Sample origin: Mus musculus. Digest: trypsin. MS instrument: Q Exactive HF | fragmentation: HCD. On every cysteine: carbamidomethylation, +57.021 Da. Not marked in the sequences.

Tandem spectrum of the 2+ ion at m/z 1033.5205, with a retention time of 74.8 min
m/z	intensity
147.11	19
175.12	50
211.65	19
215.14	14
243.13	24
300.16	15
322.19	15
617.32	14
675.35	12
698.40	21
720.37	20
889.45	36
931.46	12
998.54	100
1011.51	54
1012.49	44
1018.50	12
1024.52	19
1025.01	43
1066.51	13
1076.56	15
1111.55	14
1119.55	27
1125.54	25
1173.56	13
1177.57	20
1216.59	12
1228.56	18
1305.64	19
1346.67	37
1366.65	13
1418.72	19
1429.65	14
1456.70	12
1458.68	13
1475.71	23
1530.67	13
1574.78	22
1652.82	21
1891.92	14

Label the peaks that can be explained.
175.12	y1
322.19	y2
889.45	y7
1018.50	y8
1119.55	y9
1346.67	y11
1475.71	y12
1574.78	y13
720.37	b6
1177.57	b10
1305.64	b12
1418.72	b13
1891.92	b16
1458.68	y12-NH3
1216.59	b11-H2O
1024.52	prec-H2O++
1025.01	prec-NH3++
215.14	internal LT

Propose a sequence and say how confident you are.
TSFRVENLTEGAIYYFR, 99%

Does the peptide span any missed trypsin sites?
The chain stayed uncut after R4, which makes 1.

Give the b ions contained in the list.
b6, b10, b12, b13 and b16.

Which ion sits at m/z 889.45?
m/z 889.45: y7, the last 7 residues (GAIYYFR), charge 1+.